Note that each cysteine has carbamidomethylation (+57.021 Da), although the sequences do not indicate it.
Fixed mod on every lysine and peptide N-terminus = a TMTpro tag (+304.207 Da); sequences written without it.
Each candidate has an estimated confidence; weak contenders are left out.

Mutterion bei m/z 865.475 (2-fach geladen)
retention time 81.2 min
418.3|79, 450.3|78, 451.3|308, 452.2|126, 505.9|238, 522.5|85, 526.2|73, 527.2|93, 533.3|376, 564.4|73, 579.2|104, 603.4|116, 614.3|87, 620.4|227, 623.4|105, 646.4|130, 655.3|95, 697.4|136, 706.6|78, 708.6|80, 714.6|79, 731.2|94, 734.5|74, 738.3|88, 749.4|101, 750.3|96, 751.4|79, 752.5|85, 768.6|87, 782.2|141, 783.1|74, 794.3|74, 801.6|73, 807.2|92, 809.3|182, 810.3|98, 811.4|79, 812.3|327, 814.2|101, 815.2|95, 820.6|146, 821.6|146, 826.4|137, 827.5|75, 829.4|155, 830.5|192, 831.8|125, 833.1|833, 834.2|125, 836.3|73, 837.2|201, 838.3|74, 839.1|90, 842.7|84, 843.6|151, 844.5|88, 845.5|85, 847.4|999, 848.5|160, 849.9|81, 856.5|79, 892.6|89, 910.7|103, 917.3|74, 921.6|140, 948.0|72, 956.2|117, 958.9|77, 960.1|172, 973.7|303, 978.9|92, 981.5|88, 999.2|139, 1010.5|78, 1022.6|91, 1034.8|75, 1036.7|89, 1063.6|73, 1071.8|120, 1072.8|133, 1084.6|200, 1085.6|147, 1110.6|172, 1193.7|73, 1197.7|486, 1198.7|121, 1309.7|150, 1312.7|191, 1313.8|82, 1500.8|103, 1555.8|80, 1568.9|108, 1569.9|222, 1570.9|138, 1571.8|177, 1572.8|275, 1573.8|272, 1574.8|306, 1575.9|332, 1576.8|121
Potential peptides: {"LDLYTAEQAFVR": "near certain"}
Modified residues: only the fixed ones; Calculated monoisotopic mass: 1728.9371 Da; Bond coverage: 9 of 11; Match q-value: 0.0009; Source protein: WD repeat-containing protein 35 (WDR35, Q9P2L0); Location: 710-721; Neutral mass: 1728.935 Da
Assigned peaks:
m/z 418.3: b1
m/z 533.3: b2
m/z 620.4: y5
m/z 646.4: b3
m/z 749.4: y6
m/z 856.5: precursor-H2O^2
m/z 910.7: b5
m/z 921.6: y8
m/z 981.5: b6
m/z 1084.6: y9
m/z 1085.6: y9+i
m/z 1110.6: b7
m/z 1197.7: y10
m/z 1198.7: y10+i
m/z 1309.7: b9
m/z 1312.7: y11
m/z 1313.8: y11+i
m/z 1555.8: b11

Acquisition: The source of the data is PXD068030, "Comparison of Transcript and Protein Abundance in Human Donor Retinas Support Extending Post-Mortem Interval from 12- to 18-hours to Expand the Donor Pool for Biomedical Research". The sample analysed here came from Homo sapiens. Sample conditions: material: retina (macular punch inferior to fovea); mixed in multiplex: post-mortem interval 12 h and 18 h, 7 donors; fraction: high pH fraction 26% acetonitrile. Enzymatic digestion was performed using trypsin. Instrument: Orbitrap Eclipse, CID. The fragment scans are low resolution (about ±0.5 m/z).